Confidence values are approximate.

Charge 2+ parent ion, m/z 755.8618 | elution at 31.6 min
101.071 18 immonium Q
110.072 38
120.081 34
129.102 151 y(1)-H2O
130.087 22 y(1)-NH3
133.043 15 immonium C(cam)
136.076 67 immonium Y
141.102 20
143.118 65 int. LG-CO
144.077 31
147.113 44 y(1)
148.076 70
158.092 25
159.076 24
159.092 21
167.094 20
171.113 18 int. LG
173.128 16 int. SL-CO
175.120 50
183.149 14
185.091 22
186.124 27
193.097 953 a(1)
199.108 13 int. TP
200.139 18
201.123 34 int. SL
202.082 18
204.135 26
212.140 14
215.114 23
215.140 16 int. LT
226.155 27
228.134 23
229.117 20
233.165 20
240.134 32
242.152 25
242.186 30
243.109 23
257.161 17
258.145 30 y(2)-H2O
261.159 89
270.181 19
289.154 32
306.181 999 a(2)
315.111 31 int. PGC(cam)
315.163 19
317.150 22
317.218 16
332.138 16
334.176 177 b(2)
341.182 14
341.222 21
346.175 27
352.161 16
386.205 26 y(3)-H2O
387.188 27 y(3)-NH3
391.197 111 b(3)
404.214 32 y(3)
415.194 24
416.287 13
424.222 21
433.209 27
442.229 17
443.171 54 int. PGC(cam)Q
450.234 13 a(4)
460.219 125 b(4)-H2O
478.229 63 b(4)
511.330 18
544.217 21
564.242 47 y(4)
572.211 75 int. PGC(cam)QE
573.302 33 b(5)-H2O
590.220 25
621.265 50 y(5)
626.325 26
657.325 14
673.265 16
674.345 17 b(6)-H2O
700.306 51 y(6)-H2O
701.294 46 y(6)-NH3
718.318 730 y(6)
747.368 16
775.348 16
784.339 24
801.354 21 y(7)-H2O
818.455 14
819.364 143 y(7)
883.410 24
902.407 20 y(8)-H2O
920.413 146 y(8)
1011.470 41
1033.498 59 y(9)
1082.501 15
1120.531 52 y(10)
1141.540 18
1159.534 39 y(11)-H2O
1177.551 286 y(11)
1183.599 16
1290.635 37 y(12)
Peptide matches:
1) (cam)-YLGSLTTPGC(cam)QEK [probable, 85%]
Monoisotopic mass: 1509.7133 Da; Intensity explained: 78%; Taxon: Equus caballus

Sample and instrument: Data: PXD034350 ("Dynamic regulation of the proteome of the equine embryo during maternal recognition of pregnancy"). Origin (species): Equus caballus. The sample: material: embryo (conceptus). The sample was digested using trypsin. Fragmentation was carried out by HCD, with Q Exactive HF as the instrument.